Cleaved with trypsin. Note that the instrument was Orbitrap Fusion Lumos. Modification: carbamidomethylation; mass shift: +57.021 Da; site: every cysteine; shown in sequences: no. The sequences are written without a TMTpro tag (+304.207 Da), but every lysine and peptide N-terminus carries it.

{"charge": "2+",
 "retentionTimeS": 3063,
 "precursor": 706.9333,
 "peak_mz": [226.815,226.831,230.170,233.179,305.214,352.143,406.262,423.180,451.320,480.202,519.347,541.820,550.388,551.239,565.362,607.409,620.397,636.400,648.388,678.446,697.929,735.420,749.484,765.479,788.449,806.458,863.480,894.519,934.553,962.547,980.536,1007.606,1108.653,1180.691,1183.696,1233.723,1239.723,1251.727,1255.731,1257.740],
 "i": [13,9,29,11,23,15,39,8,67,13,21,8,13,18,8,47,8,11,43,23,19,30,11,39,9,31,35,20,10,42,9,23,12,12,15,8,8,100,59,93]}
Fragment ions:
451.32 y1 +K
550.39 y2 +V
607.41 y3 +G
678.45 y4 +A
765.48 y5 +S
894.52 y6 +E
1007.61 y7 +L
406.26 b1 +T
519.35 b2 +L
648.39 b3 +E
735.42 b4 +S
806.46 b5 +A
863.48 b6 +G
962.55 b7 +V
788.45 b5-H2O
620.40 a3
934.55 a7
697.93 precursor-H2O 2+
305.21 cleaved tag
Putative IDs: {"TLESAGVK": "very high, 99%"}
Chemical formula: C50[13C]14H111N11[15N]4O19
Monoisotopic mass: 1411.8532 Da
Error: -0.8 ppm
Share of listed intensity explained: 53%
Bonds covered: 7 of 7
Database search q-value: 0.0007
Neutral mass: 1411.852 Da